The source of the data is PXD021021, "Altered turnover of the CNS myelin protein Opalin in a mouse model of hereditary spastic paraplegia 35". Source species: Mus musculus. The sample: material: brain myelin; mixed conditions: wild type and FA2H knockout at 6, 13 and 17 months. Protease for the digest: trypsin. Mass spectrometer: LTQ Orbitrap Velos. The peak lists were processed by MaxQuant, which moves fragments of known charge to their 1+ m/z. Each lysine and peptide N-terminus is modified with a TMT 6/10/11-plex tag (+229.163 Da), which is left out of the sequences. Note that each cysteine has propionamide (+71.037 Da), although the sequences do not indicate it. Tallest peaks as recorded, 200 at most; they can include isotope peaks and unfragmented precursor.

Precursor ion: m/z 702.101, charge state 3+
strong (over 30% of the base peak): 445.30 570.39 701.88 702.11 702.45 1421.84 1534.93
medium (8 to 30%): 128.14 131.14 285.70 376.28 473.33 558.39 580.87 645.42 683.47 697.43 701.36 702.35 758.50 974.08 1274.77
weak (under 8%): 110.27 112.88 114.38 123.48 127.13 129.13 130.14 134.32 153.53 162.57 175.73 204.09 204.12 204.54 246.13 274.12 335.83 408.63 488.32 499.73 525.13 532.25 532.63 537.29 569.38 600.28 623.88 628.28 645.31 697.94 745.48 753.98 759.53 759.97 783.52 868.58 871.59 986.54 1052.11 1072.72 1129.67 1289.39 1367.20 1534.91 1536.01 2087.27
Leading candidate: KQIFGQNFIPPK
Posterior probability: 99%
PTMs: only the fixed ones | Chemical formula: C92[13C]12H165N20[15N]3O22 | Explained intensity: 51% | Protein's organism: Mus musculus | Observed mass: 2103.281 Da
Assignments:
127.13	reporter
128.14	reporter
129.13	reporter
130.14	reporter
131.14	reporter
285.70	y3++
376.28	y1
473.33	y2
488.32	b4++
570.39	y3
580.87	b6++
683.47	y4
702.11	p+++
1129.67	y8
1274.77	b7
1421.84	b8
1534.93	b9